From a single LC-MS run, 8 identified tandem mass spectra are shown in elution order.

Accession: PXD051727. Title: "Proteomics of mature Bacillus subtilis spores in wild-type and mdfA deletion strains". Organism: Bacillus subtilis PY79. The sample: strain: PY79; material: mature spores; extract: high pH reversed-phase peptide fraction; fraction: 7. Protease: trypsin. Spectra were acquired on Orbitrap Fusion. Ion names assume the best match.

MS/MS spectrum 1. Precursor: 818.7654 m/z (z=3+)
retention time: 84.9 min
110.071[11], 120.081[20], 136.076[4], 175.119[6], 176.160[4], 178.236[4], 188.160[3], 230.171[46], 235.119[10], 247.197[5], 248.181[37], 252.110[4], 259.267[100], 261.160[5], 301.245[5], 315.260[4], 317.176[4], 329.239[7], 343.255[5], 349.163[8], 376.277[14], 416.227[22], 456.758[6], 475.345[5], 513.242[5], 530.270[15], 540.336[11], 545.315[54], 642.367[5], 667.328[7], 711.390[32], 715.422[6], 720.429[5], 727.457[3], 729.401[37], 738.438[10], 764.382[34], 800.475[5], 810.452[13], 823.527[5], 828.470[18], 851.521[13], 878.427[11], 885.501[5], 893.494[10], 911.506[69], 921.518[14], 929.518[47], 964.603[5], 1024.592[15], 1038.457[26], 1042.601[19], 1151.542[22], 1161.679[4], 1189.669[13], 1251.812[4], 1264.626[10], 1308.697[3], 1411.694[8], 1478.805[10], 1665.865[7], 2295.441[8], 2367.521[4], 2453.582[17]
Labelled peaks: 175.119 is y1 +R, 416.227 is y4 +PSG, 530.270 is y5 +N, 667.328 is y6 +H, 764.382 is y7 +P, 878.427 is y8 +N, 1038.457 is y9 +C[Carbamidomethyl], 1151.542 is y10 +L, 1264.626 is y11 +I, 1411.694 is y12 +F, 343.255 is b1 +[TMT6plex]-L, 545.315 is b3 +SD, 642.367 is b4 +P, 729.401 is b5 +S, 828.470 is b6 +V, 929.518 is b7 +T, 1042.601 is b8 +L, 1189.669 is b9 +F, 513.242 is y5-NH3, 711.390 is b5-H2O, 810.452 is b6-H2O, 911.506 is b7-H2O, 1024.592 is b8-H2O, 315.260 is a1, 800.475 is a6, 1161.679 is a9, 235.119 is internal PH, 252.110 is internal HN, 261.160 is internal LF, 349.163 is internal NPH, 110.071 is imm H, 120.081 is imm F, 230.171 is tag ion
Peptide call: [TMT6plex]-LSDPSVTLFILC[Carbamidomethyl]NPHNPSGR picked at isotope +1, 0.99
Chemical formula: C105[13C]4H174N29[15N]O32S; Matched intensity: 64%; Species: Bacillus subtilis

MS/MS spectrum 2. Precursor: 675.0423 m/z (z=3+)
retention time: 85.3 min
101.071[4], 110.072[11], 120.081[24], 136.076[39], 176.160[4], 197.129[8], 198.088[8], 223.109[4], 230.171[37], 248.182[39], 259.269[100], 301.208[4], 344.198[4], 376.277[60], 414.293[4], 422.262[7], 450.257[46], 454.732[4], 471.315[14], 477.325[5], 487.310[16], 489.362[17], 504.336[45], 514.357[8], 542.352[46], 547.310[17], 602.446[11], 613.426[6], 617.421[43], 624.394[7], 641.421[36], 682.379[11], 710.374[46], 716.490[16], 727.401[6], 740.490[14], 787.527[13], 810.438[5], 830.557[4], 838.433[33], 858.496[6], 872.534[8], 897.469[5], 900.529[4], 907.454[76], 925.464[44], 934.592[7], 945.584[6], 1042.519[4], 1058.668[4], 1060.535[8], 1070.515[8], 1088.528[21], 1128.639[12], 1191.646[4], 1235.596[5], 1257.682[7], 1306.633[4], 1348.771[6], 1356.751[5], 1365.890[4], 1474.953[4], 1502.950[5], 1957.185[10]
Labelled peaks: 376.277 is y1 +K[TMT6plex], 504.336 is y2 +Q, 617.421 is y3 +L, 716.490 is y4 +V, 787.527 is y5 +A, 934.592 is y6 +F, 450.257 is b2 +[TMT6plex]-GY, 547.310 is b3 +P, 710.374 is b4 +Y, 838.433 is b5 +Q, 925.464 is b6 +S, 1088.528 is b7 +Y, 1235.596 is b8 +F, 1306.633 is b9 +A, 487.310 is y2-NH3, 907.454 is b6-H2O, 1070.515 is b7-H2O, 422.262 is a2, 682.379 is a4, 810.438 is a5, 897.469 is a6, 1060.535 is a7, 101.071 is imm Q, 120.081 is imm F, 136.076 is imm Y, 230.171 is tag ion
Peptide call: [TMT6plex]-GYPYQSYFAVLQK[TMT6plex] picked at isotope +1, 0.99
Chemical formula: C92[13C]8H146N18[15N]2O24; Matched intensity: 58%; Species: Bacillus subtilis

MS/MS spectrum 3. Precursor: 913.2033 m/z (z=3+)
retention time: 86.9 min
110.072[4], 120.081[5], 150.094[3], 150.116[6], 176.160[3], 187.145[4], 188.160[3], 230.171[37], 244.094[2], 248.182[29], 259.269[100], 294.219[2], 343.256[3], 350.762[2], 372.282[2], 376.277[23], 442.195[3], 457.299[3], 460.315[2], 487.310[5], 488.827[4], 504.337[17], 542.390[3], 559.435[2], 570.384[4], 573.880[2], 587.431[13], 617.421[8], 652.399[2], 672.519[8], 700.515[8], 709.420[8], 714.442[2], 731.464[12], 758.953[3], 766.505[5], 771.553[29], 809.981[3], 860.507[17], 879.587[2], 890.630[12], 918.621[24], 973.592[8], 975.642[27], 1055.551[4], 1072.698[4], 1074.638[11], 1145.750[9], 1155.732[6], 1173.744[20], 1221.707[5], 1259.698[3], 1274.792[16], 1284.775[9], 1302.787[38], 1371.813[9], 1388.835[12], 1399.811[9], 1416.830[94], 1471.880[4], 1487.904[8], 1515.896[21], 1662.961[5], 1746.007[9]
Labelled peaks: 376.277 is y1 +K[TMT6plex], 504.337 is y2 +Q, 617.421 is y3 +L, 731.464 is y4 +N, 860.507 is y5 +E, 973.592 is y6 +I, 1074.638 is y7 +T, 1221.707 is y8 +F, 587.431 is b1 +[TMT6plex]-K[TMT6plex], 294.219 is b1^2, 700.515 is b2 +I, 350.762 is b2^2, 771.553 is b3 +A, 918.621 is b4 +F, 975.642 is b5 +G, 1072.698 is b6 +P, 1173.744 is b7 +T, 1302.787 is b8 +E, 1416.830 is b9 +N, 1515.896 is b10 +V, 1662.961 is b11 +F, 487.310 is y2-NH3, 714.442 is y4-NH3, 1155.732 is b7-H2O, 1284.775 is b8-H2O, 1399.811 is b9-NH3, 1746.007 is b12-H2O, 559.435 is a1, 672.519 is a2, 890.630 is a4, 1145.750 is a7, 1274.792 is a8, 1388.835 is a9, 1487.904 is a10, 244.094 is internal EN, 442.195 is internal PTEN, 120.081 is imm F, 230.171 is tag ion
Peptide call: [TMT6plex]-K[TMT6plex]IAFGPTENVFTIENLQK[TMT6plex] picked at isotope +1, 0.99
Chemical formula: C118[13C]12H209N26[15N]3O34; Matched intensity: 71%; Species: Bacillus subtilis

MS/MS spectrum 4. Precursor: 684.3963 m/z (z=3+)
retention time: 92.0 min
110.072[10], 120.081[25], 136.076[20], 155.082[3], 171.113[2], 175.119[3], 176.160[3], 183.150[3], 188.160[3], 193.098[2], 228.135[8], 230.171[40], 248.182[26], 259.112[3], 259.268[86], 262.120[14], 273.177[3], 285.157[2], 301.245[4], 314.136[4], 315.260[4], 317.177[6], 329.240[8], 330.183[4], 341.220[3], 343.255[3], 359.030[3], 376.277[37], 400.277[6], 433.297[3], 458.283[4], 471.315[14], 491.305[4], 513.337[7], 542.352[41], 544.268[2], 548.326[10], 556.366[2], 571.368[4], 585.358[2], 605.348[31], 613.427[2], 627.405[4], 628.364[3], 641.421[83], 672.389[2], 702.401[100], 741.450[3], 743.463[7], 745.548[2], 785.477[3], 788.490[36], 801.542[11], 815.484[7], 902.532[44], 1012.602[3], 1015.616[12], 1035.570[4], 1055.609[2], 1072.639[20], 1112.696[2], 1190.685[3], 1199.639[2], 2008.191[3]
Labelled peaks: 376.277 is y1 +K[TMT6plex], 491.305 is y2 +D, 548.326 is y3 +G, 605.348 is y4 +G, 702.401 is y5 +P, 815.484 is y6 +L, 1035.570 is y8 +GY, 329.240 is b1 +[TMT6plex]-V, 400.277 is b2 +A, 471.315 is b3 +A, 542.352 is b4 +A, 641.421 is b5 +V, 788.490 is b6 +F, 902.532 is b7 +N, 1015.616 is b8 +L, 1072.639 is b9 +G, 1055.609 is b9-NH3, 301.245 is a1, 613.427 is a5, 155.082 is internal PG, 171.113 is internal AV, 228.135 is internal NL, 262.120 is internal FN, 285.157 is internal NLG, 120.081 is imm F, 136.076 is imm Y, 230.171 is tag ion
Peptide call: [TMT6plex]-VAAAVFNLGYLPGGDK[TMT6plex] picked at isotope +1, 0.99
Chemical formula: C90[13C]8H154N20[15N]2O25; Matched intensity: 71%

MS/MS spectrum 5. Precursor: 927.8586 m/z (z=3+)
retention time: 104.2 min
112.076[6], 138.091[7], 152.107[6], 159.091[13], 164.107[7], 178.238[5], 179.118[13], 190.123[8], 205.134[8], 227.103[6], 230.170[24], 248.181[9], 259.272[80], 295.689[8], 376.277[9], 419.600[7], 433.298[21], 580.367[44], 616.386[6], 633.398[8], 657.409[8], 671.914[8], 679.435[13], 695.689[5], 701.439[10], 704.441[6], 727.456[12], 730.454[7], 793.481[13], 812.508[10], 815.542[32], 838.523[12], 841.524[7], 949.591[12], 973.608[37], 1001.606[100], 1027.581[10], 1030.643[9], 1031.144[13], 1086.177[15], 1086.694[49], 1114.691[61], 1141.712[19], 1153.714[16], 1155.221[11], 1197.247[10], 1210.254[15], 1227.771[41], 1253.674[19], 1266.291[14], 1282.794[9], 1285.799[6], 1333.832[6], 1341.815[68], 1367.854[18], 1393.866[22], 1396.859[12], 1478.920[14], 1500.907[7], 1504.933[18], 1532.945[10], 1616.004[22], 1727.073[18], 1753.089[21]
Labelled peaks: 376.277 is y1 +K[TMT6plex], 433.298 is y2 +G, 580.367 is y3 +F, 679.435 is y4 +V, 793.481 is y5 +N, 1027.581 is y7 +SF, 1253.674 is y9 +PE, 815.542 is b3 +[TMT6plex]-K[TMT6plex]LN[Deamidated], 1001.606 is b5 +GE, 1114.691 is b6 +L, 1227.771 is b7 +I, 1341.815 is b8 +N, 973.608 is a5, 1086.694 is a6, 159.091 is imm W, 230.170 is tag ion
Peptide call: [TMT6plex]-K[TMT6plex]LN[Deamidated]GELINWPESFNVFGK[TMT6plex] picked at isotope +1, 0.85 or none of these, 0.15
Chemical formula: C122[13C]12H205N26[15N]3O34; Matched intensity: 49%; Species: Bacillus subtilis

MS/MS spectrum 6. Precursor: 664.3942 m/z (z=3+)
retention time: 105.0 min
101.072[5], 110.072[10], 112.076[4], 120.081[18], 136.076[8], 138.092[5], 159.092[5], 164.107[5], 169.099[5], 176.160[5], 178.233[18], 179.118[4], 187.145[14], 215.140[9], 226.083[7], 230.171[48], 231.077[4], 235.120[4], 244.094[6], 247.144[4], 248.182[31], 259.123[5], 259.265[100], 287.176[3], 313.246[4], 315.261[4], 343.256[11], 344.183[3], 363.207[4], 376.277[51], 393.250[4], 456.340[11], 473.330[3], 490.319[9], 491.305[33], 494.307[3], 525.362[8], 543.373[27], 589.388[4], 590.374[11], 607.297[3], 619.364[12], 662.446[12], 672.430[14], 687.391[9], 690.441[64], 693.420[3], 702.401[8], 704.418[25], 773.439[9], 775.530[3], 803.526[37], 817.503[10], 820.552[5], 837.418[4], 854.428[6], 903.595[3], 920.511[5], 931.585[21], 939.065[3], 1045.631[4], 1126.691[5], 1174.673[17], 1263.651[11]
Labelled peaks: 376.277 is y1 +K[TMT6plex], 491.305 is y2 +N[Deamidated], 590.374 is y3 +V, 704.418 is y4 +N, 817.503 is y5 +L, 343.256 is b1 +[TMT6plex]-L, 456.340 is b2 +I, 543.373 is b3 +S, 690.441 is b4 +F, 803.526 is b5 +L, 931.585 is b6 +Q, 1045.631 is b7 +N, 1174.673 is b8 +E, 287.176 is y3-NH3^2, 687.391 is y4-NH3, 525.362 is b3-H2O, 672.430 is b4-H2O, 315.261 is a1, 662.446 is a4, 775.530 is a5, 903.595 is a6, 226.083 is internal NE-H2O, 244.094 is internal NE, 101.072 is imm Q, 120.081 is imm F, 230.171 is tag ion
Peptide call: [TMT6plex]-LISFLQNELNVN[Deamidated]K[TMT6plex], 0.95
Chemical formula: C85[13C]8H153N19[15N]2O26; Matched intensity: 57%; Species: Bacillus subtilis

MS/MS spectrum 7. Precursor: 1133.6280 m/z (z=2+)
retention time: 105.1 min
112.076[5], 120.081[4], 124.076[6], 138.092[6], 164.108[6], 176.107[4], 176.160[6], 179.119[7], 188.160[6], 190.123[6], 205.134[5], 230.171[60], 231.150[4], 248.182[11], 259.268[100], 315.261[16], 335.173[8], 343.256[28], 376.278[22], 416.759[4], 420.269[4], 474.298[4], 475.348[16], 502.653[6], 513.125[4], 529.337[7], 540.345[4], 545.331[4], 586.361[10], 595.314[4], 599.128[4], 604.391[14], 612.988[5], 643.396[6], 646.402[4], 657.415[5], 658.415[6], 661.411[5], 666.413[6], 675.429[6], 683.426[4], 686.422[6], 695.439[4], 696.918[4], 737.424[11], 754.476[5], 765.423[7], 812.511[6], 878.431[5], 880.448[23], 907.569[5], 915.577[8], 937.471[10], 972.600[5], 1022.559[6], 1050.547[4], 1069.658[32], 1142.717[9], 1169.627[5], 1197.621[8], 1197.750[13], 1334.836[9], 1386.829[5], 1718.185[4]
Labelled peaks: 376.278 is y1 +K[TMT6plex], 475.348 is y2 +V, 604.391 is y3 +E, 915.577 is y6 +PTI, 972.600 is y7 +G, 1069.658 is y8 +P, 343.256 is b1 +[TMT6plex]-L, 529.337 is b2 +W, 586.361 is b3 +G, 315.261 is a1, 595.314 is internal PGPTIE, 120.081 is imm F, 230.171 is tag ion
Peptide call: [TMT6plex]-LWGYNGEFPGPTIEVK[TMT6plex] picked at isotope +1, 0.90 or [TMT6plex]-LWGYN[Deamidated]GEFPGPTIEVK[TMT6plex], 0.05
The extra dalton could be deamidation or an isotope peak.
Chemical formula: C102[13C]8H163N21[15N]2O28; Matched intensity: 35%; Species: Bacillus subtilis

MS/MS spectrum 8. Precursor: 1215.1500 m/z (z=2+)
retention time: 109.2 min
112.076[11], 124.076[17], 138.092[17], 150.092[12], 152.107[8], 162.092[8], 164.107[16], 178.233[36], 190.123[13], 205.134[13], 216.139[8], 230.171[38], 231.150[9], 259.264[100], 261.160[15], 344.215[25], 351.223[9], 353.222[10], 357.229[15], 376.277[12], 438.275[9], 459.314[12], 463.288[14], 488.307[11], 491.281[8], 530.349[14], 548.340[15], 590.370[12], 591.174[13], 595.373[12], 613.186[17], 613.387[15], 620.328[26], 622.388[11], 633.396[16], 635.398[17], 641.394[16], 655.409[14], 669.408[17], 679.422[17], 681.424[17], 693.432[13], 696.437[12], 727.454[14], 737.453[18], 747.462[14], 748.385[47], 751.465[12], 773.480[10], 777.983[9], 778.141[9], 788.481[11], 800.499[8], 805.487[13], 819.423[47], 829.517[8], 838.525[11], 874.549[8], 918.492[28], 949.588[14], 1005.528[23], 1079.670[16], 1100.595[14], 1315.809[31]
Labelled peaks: 376.277 is y1 +K[TMT6plex], 344.215 is b1 +[TMT6plex]-N, 491.281 is b2 +F, 620.328 is b3 +E, 748.385 is b4 +Q, 819.423 is b5 +A, 918.492 is b6 +V, 1005.528 is b7 +S, 459.314 is y2-CH4SO, 530.349 is y3-CH4SO, 1100.595 is b8-H2O, 463.288 is a2, 230.171 is tag ion
Peptide call: [TMT6plex]-NFEQAVSIIAEQFQAM[Oxidation]K[TMT6plex] picked at isotope +1, 0.95
Chemical formula: C103[13C]8H176N24[15N]2O32S; Matched intensity: 28%; Species: Bacillus subtilis